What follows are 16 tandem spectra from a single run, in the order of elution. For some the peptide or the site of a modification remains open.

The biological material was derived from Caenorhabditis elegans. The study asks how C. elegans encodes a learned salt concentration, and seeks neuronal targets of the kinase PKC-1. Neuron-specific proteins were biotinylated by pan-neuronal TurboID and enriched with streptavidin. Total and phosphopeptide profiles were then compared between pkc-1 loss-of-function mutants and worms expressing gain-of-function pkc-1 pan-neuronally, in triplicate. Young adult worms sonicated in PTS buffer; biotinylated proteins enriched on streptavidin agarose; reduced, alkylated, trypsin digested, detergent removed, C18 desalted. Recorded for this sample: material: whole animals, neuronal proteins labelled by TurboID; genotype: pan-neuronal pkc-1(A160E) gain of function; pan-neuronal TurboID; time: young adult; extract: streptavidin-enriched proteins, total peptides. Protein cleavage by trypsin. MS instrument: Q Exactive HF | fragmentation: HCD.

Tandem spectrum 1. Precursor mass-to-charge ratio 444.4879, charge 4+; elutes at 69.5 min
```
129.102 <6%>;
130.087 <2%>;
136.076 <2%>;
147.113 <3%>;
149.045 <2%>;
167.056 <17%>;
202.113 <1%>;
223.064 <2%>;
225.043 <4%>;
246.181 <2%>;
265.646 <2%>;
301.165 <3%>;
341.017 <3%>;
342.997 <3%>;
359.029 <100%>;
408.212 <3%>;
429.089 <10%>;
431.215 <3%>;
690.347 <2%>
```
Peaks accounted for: 129.102 y1-H2O, 431.215 b4, 301.165 b6^2, 147.113 y1, 408.212 b8^2, 246.181 y2, 265.646 b5^2, 690.347 y6, 130.087 y1-NH3
Shortlist:
1) HGVHVAVDAAKPMTDVK: 0.90

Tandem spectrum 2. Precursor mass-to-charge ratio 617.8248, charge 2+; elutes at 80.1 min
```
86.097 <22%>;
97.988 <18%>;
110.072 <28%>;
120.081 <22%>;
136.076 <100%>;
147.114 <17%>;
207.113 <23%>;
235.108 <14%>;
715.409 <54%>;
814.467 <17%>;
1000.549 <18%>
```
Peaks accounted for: 136.076 immonium Y, 715.409 y7, 207.113 a2, 1000.549 y10, 814.467 y8, 235.108 b2
Shortlist:
1) YAGEVGDVVVAR: 0.90

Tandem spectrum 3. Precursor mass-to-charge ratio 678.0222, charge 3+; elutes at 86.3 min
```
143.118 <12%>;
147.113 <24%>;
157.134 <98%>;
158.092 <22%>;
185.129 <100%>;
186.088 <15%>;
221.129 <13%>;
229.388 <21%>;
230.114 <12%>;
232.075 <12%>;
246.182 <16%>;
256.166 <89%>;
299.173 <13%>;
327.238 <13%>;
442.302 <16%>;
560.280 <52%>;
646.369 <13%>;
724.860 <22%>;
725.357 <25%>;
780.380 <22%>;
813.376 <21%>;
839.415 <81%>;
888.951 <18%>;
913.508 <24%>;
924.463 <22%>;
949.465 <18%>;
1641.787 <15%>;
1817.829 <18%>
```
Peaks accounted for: 185.129 b2, 157.134 a2, 256.166 b3, 839.415 y16^2, 725.357 y14^2 iso1, 147.113 y1, 724.860 y14^2, 924.463 y18^2, 780.380 y15-NH3^2, 158.092 int(QG-CO), 888.951 y17^2, 246.182 y2, 186.088 int(QG), 230.114 int(TQ)
Shortlist:
1) ALAVTQGGC(cam)LISGGRDETVK: 0.90

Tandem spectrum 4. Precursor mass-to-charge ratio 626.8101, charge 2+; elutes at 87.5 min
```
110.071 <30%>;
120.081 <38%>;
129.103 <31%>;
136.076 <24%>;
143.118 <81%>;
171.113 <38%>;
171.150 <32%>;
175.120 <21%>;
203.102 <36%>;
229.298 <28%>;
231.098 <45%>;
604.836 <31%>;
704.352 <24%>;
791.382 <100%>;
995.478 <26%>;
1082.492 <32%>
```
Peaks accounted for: 791.382 y7, 143.118 a2, 120.081 immonium F, 171.113 b2, 1082.492 y10, 995.478 y9, 704.352 y6, 175.120 y1
Shortlist:
1) GLSGFSC(cam)GLQAR: 0.90

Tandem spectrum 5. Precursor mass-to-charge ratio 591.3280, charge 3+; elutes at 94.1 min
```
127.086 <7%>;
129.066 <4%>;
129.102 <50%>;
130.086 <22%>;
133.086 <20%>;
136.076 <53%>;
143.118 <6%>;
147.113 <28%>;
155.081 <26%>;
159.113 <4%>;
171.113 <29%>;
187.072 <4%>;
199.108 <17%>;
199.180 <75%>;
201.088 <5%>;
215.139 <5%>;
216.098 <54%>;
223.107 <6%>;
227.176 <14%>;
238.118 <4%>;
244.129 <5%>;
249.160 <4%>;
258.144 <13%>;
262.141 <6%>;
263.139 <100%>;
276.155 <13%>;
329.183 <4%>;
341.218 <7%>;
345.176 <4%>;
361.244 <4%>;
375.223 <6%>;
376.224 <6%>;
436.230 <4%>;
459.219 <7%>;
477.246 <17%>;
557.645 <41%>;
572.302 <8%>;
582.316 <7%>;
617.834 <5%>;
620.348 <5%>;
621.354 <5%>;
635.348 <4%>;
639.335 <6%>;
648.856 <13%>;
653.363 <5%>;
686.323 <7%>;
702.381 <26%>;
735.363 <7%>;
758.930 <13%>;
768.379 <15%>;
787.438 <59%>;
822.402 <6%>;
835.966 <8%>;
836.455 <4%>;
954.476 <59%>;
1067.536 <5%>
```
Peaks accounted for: 787.438 y14^2, 129.102 y1-H2O, 557.645 y15^3, 171.113 a2, 147.113 y1, 702.381 y12^2, 130.086 y1-NH3, 199.108 b2, 258.144 y2-H2O, 276.155 y2, 758.930 y13^2, 835.966 y15^2, 375.223 y3, 635.348 b12^2, 836.455 y7, 329.183 int(LTN), 238.118 b3-H2O
Shortlist:
1) TPGLTNVRPVSFQVEK: 0.99

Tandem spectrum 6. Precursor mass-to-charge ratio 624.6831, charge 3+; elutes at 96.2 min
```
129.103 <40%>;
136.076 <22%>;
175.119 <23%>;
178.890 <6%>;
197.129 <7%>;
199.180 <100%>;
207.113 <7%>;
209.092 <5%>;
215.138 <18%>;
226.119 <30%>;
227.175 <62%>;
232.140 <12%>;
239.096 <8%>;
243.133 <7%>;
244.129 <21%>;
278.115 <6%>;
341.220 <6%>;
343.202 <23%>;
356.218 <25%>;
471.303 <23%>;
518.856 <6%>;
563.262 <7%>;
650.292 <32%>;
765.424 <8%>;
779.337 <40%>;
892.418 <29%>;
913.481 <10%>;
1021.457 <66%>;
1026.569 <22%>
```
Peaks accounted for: 226.119 b2-H2O, 471.303 y4, 175.119 y1, 1026.569 y9, 136.076 immonium Y, 244.129 b2, 913.481 y8, 765.424 b13^2, 341.220 int(NLI)
Shortlist:
1) DKVYNLILQQADKPAR: 0.90

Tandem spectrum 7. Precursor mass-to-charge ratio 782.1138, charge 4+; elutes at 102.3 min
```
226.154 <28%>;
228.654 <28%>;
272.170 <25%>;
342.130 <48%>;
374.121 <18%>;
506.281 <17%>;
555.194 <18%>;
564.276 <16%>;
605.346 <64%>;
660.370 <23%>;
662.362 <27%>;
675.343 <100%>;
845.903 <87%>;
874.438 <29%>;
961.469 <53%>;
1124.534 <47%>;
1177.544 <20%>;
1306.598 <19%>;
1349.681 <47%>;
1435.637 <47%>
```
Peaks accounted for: 675.343 y12^2, 845.903 y15^2, 605.346 b5, 961.469 y9, 342.130 int(PED), 1349.681 y12, 1435.637 b12, 1124.534 y10, 874.438 y8, 226.154 int(PK), 662.362 y6, 272.170 y2, 1177.544 b10, 1306.598 b11, 374.121 int(DEE), 506.281 b4, 564.276 y15^3
Shortlist:
1) KFVMVNVEDDEEPEDPKYSPDGGYIPR: 0.90

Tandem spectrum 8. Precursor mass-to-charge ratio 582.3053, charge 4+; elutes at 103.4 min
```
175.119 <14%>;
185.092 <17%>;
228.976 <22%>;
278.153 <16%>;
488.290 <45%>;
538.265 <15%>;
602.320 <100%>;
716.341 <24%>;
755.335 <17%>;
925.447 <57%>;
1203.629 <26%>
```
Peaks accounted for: 602.320 y11^2, 925.447 b8, 488.290 y4, 1203.629 y11, 185.092 int(PS), 755.335 b6, 278.153 y2
Shortlist:
1) KYNFDSLGVVPSSGHLHPLMK: 0.90

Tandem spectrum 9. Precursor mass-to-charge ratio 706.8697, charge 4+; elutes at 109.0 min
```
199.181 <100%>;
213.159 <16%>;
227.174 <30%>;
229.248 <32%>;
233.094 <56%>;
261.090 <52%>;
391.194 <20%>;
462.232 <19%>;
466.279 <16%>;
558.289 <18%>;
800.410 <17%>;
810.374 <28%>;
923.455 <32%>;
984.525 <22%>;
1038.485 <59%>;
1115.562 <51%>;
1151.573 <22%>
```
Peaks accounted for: 199.181 a2, 1115.562 y8, 227.174 b2, 984.525 y7, 391.194 int(QYV), 558.289 y8^2, 466.279 y3
Shortlist:
1) LLATQAHLGSTNLNFQMQQYVYKR: 0.60
2) other: 0.40

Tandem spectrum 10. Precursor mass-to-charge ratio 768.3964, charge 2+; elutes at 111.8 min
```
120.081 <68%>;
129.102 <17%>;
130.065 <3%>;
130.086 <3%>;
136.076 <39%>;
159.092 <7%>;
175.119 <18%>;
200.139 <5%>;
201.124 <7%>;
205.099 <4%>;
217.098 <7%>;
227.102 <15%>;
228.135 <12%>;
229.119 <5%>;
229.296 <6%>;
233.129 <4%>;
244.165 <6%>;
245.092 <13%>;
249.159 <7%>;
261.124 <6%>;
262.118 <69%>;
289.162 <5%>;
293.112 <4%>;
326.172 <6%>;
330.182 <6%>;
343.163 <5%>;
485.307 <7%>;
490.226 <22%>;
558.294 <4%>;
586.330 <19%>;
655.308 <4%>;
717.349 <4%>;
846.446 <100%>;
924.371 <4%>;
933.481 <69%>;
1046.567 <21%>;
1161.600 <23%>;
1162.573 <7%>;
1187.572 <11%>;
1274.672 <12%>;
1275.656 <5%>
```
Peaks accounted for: 846.446 y7, 933.481 y8, 262.118 b2, 120.081 immonium F, 136.076 immonium Y, 1161.600 y10, 490.226 b4, 1046.567 y9, 586.330 y5, 175.119 y1, 245.092 b2-NH3, 1274.672 y11, 228.135 int(NL), 201.124 int(LS), 261.124 int(PY), 200.139 int(NL-CO), 289.162 y2, 343.163 int(NLD), 229.119 int(LD), 233.129 int(PY-CO), 558.294 int(PYPTV)
Shortlist:
1) FNLDLSPYPTVNR: 0.99

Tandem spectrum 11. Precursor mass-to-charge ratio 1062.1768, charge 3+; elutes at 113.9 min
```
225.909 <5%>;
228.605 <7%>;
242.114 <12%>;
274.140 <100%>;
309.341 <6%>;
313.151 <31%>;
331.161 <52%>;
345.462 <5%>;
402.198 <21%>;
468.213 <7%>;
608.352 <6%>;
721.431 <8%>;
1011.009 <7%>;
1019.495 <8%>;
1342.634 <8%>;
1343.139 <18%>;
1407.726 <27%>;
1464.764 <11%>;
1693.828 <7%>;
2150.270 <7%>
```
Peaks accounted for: 274.140 y3, 331.161 y4, 313.151 y4-H2O, 1407.726 b13, 402.198 y5, 1343.139 b27^2 iso1, 242.114 int(PSG), 1464.764 b14, 1342.634 b27^2, 721.431 b7, 608.352 b6
Shortlist:
1) LPSGRPLPTLEMDGPMGTGEVSTTSGDVAGPSA: 0.90

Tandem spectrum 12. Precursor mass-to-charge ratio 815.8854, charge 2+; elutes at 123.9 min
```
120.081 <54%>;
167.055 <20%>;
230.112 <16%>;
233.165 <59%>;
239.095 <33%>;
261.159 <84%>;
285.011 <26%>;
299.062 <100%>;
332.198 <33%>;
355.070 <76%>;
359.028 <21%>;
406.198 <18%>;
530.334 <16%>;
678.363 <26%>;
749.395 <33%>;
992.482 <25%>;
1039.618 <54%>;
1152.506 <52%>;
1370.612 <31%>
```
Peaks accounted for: 261.159 b2, 233.165 a2, 120.081 immonium F, 1152.506 y10, 749.395 y7, 332.198 b3, 1370.612 y12, 678.363 y6, 992.482 y9
Shortlist:
1) IFAFC(cam)NEAGEGLFR: 0.90

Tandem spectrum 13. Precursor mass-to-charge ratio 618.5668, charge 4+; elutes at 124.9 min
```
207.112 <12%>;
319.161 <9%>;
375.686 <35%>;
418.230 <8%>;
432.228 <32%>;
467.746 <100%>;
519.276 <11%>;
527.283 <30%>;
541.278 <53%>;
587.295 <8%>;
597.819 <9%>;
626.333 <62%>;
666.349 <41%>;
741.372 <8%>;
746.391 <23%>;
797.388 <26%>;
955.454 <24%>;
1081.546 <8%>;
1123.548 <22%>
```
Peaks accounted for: 467.746 b8^2, 626.333 b11^2, 541.278 b9^2, 666.349 y6, 375.686 b6^2, 432.228 b7^2, 797.388 y7, 955.454 y9, 1123.548 y11, 519.276 y5, 597.819 b10^2, 319.161 y3, 1081.546 b9
Shortlist:
1) RLNDHNIAFIGPPASAMFSLGDK: 0.99

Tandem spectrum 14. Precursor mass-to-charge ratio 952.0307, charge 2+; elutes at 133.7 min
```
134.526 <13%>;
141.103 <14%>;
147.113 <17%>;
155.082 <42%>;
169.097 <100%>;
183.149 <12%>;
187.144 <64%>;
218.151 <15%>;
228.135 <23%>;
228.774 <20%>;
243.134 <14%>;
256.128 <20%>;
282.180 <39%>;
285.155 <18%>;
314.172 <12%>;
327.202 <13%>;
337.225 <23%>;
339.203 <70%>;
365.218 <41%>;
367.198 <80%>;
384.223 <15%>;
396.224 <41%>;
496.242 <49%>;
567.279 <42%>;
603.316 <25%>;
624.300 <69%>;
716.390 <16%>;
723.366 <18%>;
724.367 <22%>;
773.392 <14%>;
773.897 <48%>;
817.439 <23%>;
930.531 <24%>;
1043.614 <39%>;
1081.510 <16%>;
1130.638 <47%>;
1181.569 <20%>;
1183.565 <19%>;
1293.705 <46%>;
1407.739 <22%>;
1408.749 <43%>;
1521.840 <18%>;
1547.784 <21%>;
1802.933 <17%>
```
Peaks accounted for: 187.144 a2, 1130.638 y10, 1293.705 y11, 396.224 int(PAIN), 365.218 b4-H2O, 1043.614 y9, 282.180 int(IPA), 603.316 y5, 930.531 y8, 817.439 y7, 1407.739 y12, 147.113 y1, 716.390 y6
Shortlist:
1) TIPAINYSLLTLNDNLK: 0.99

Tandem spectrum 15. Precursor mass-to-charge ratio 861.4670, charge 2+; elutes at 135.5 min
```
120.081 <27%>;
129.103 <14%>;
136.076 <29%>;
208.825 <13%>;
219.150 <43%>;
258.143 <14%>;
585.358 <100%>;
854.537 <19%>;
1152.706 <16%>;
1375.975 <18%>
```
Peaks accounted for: 585.358 y5, 219.150 a2, 136.076 immonium Y, 120.081 immonium F, 854.537 y8, 1152.706 y11, 258.143 y2-H2O, 129.103 y1-H2O
Shortlist:
1) FVYC(cam)GLQGLVPVLEK: 0.60
2) other: 0.40

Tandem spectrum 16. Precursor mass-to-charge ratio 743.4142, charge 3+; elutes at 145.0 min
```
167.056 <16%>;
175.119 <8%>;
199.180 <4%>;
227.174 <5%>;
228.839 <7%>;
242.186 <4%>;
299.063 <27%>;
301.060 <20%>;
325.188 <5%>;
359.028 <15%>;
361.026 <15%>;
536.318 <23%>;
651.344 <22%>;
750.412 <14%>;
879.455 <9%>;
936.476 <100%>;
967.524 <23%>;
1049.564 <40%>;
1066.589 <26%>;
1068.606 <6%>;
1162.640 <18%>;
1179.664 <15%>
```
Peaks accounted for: 936.476 y8, 1049.564 y9, 1066.589 b11, 536.318 y4, 967.524 b10, 651.344 y5, 1162.640 y10, 1179.664 b12, 750.412 y6, 879.455 y7, 175.119 y1, 325.188 int(PAGV), 227.174 int(LI), 242.186 b2, 199.180 int(LI-CO)
Shortlist:
1) KLPAGVEASNVLIGEVDFLTR: 0.99